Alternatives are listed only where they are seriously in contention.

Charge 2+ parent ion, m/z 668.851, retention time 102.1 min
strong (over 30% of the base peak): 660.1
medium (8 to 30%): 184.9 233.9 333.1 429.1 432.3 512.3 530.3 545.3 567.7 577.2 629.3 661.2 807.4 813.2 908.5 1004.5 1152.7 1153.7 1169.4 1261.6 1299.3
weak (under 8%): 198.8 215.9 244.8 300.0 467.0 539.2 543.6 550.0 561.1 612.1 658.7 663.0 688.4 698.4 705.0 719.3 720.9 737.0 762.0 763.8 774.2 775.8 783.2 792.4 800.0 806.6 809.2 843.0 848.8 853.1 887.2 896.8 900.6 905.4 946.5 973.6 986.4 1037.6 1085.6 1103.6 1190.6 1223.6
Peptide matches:
1. IADETFDLVVSK	very strong
Calculated mass: 1335.6922 Da
Bonds covered: 10 of 11
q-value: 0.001
Annotated peaks: 184.9 [b2]; 233.9 [y2]; 300.0 [b3]; 333.1 [y3]; 429.1 [b4]; 432.3 [y4]; 512.3 [b5-H2O]; 530.3 [b5]; 545.3 [y5]; 567.7 [y10-H2O++]; 577.2 [y10++]; 774.2 [b7-H2O]; 792.4 [b7]; 807.4 [y7]; 887.2 [b8-H2O]; 905.4 [b8]; 908.5 [y8]; 986.4 [b9-H2O]; 1004.5 [b9]; 1037.6 [y9]; 1085.6 [b10-H2O]; 1103.6 [b10]; 1152.7 [y10]; 1153.7 [y10 M+1]; 1190.6 [b11]; 1223.6 [y11]

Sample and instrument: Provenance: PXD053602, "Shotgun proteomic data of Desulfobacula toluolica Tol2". Sampled organism(s): Desulfobacula toluolica Tol2. Experimental condition: strain: Tol2; material: cells. Proteins were subjected to digestion with trypsin. Acquisition was done on Bruker Daltonics amaZon series. Fragment masses are of low resolution, good to about 0.5 m/z.